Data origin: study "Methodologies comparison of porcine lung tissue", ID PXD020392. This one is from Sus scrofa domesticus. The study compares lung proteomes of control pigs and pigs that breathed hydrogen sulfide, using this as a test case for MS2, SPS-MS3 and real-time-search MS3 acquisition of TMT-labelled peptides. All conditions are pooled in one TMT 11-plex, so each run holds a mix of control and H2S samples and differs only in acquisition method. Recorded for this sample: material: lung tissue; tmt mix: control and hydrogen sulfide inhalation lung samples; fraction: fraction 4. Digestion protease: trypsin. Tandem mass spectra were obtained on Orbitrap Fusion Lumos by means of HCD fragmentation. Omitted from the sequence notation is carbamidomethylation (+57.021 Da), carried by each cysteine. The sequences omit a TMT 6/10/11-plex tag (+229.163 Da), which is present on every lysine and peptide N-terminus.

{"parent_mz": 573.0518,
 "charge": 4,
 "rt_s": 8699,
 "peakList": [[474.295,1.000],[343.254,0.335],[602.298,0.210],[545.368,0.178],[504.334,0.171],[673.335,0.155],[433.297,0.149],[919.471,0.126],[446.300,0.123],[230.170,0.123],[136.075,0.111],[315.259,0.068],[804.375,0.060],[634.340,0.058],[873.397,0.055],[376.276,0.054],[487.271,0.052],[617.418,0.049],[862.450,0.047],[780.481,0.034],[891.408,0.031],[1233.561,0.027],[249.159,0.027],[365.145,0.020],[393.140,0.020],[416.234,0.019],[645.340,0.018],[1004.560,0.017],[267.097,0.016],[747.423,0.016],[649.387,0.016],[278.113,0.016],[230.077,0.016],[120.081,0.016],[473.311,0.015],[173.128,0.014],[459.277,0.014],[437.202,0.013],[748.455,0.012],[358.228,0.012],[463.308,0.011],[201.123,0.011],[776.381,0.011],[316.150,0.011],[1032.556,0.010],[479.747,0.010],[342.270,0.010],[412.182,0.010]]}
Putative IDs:
- GEADAMSLDGGYIYIAGK (tentative, 60%)
- GEADAMSLDGGYLYIAGK (tentative, 40%)
These differ only by I and L, which have the same mass.
Measured neutral mass: 2288.178 Da
Peak labels, assuming the first: 376.276 = y1 +K, 433.297 = y2 +G, 504.334 = y3 +A, 617.418 = y4 +I, 780.481 = y5 +Y, 416.234 = b2 +GE, 487.271 = b3 +A, 602.298 = b4 +D, 673.335 = b5 +A, 804.375 = b6 +M, 891.408 = b7 +S, 1233.561 = b11, 873.397 = b7-H2O, 459.277 = a3, 645.340 = a5, 776.381 = a6, 230.077 = int(DGG), 278.113 = int(GGY), 316.150 = int(SLD), 393.140 = int(DGGY), 136.075 = immonium Y, 230.170 = tag ion